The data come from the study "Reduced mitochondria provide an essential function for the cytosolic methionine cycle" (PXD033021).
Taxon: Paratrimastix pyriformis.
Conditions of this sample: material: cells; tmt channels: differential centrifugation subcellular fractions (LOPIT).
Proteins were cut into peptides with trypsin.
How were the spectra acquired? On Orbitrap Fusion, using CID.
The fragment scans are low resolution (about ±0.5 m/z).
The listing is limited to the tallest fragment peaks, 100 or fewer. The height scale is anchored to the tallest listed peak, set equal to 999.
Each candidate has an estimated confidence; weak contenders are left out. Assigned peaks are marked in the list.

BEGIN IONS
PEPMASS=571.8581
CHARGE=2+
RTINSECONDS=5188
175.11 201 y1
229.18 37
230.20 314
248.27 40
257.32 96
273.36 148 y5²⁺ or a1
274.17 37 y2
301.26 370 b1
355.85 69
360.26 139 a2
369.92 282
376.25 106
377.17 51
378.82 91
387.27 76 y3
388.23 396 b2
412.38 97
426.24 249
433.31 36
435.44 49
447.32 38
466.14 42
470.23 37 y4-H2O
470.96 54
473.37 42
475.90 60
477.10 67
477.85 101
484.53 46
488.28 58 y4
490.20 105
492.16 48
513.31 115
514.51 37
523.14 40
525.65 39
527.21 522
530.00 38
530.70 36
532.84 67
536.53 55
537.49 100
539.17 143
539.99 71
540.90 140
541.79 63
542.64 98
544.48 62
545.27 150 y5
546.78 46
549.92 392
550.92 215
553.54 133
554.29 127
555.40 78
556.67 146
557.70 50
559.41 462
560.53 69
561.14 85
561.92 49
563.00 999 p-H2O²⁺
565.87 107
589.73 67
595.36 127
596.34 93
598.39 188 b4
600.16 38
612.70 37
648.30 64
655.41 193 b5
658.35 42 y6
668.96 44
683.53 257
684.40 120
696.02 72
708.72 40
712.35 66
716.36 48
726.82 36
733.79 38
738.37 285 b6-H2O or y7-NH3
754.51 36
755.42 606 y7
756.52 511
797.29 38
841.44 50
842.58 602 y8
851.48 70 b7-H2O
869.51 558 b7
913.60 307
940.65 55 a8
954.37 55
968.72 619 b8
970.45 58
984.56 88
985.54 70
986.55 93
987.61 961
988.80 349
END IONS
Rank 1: [+229.1629]-ASPLGTLVR 99%
Modified residues: a TMT 6/10/11-plex tag on the N-terminus
Theoretical neutral mass: 1141.7022 Da
Error: -0.5 ppm
Explained intensity: 38%
Bonds covered: 8 of 8
Protein: HECT E3 ubiquitin ligase (PAPYR_1323, A0ABQ8UTH5)
Residues: 991-999
Precursor neutral mass: 1141.702 Da
Order not fixed by the main ion series: none